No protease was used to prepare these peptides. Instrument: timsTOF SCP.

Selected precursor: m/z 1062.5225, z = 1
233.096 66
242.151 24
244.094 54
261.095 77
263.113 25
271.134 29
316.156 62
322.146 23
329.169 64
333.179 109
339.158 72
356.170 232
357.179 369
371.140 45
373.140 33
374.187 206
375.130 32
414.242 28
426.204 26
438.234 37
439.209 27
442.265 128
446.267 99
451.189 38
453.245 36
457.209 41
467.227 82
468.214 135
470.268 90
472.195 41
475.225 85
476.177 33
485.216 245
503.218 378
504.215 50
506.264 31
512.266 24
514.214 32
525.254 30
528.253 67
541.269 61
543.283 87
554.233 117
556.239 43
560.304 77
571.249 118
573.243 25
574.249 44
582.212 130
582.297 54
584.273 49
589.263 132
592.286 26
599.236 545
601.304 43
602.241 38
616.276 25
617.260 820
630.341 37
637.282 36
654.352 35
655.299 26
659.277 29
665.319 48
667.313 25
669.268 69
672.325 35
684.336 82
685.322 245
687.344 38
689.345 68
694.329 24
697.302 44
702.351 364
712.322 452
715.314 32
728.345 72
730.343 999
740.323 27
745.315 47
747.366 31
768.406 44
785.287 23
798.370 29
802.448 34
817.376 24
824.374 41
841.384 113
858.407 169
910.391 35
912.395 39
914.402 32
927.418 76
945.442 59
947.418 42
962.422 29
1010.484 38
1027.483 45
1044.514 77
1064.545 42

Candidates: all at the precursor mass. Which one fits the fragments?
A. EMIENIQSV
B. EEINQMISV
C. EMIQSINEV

EMIENIQSV, choice A. The number of matched b and y ions is 12 for A, 3 for B and 7 for C.

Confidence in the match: 0.99
Fragment ions:
a2 233.096
internal IQ 242.151
internal EN 244.094
b2 261.095
y3 333.179
internal IEN 357.179
b3 374.187
y4 446.267
internal IENI 470.268
a4 475.225
b4-18 485.216
b4 503.218
b4 isotope 504.215
y5-17 543.283
y5 560.304
a5 589.263
b5-18 599.236
b5 617.260
y6-17 672.325
y6 689.345
a6 702.351
b6-18 712.322
b6 730.343
y7 802.448
b7-17 841.384
b7 858.407
b8-18 927.418
b8 945.442
precursor-18 1044.514